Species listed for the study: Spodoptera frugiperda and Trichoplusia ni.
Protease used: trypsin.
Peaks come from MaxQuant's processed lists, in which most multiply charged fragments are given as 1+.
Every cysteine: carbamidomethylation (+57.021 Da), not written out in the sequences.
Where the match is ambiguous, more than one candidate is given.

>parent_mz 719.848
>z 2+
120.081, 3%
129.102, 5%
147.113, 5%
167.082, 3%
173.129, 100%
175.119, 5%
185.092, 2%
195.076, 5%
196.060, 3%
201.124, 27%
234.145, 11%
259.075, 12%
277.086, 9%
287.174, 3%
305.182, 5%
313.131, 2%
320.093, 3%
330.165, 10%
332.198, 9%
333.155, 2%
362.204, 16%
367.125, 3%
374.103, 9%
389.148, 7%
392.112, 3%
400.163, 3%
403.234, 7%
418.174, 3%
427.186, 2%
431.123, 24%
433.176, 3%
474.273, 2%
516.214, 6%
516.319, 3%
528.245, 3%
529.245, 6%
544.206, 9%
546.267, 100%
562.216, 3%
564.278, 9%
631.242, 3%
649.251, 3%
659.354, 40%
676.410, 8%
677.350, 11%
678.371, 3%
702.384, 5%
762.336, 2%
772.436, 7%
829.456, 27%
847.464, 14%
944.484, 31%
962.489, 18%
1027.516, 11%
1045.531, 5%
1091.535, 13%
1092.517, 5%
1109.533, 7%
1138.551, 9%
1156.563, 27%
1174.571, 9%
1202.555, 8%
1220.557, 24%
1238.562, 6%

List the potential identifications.
1) SIEM[+15.9949]DGLLW[+15.9949]GASK: 0.90

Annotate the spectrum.
129.102 [y1-H2O], 147.113 [y1], 173.129 [a2], 201.124 [b2], 234.145 [y2], 259.075 [int EM[+15.9949]-H2O], 277.086 [int EM[+15.9949]], 287.174 [y3-H2O], 305.182 [y3], 320.093 [int M[+15.9949]DG], 330.165 [b3], 362.204 [y4], 374.103 [int EM[+15.9949]D-H2O], 392.112 [int EM[+15.9949]D], 418.174 [int W[+15.9949]GAS], 433.176 [int M[+15.9949]DGL], 546.267 [y5-H2O], 564.278 [y5], 631.242 [b6-H2O], 649.251 [b6], 659.354 [y6-H2O], 762.336 [b7], 772.436 [y7-H2O], 829.456 [y8-H2O], 847.464 [y8], 944.484 [y9-H2O], 962.489 [y9], 1045.531 [y10-CH4SO], 1109.533 [y10], 1174.571 [y11-CH4SO], 1220.557 [y11-H2O], 1238.562 [y11]

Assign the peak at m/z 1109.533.
The ion y10 accounts for m/z 1109.533: the last 10 residues (MDGLLWGASK), charge 1+.

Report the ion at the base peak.
m/z 546.267 corresponds to y5-H2O, i.e. the last 5 residues (WGASK), charge 1+ after loss of water.

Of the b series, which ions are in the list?
b2, b3, b6 and b7.

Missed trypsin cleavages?
No missed sites.